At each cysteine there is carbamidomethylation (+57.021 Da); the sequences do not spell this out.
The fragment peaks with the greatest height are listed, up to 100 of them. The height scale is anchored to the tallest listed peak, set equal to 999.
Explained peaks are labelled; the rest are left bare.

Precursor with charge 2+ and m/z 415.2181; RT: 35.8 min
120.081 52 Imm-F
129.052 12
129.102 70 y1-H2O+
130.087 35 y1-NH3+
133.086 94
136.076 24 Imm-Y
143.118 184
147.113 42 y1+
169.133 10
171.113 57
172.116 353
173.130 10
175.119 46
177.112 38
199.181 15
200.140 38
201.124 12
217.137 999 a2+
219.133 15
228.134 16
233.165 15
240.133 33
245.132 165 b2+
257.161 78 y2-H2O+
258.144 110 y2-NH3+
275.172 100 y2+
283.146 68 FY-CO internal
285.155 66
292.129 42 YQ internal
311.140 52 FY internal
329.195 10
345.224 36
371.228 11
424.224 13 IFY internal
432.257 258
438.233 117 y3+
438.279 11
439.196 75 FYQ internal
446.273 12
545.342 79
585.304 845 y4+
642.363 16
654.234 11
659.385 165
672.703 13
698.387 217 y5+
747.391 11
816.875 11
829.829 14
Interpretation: MIFYQK
Match confidence: 99%
Elemental formula: C40H60N8O9S; Source protein: Chromosome alignment-maintaining phosphoprotein 1 (CHAMP1, Q96JM3); Precursor neutral mass: 828.422 Da; Stretches of unproven order: none

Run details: The sample under study is from Homo sapiens. Protease used: trypsin. The method of fragmentation was HCD.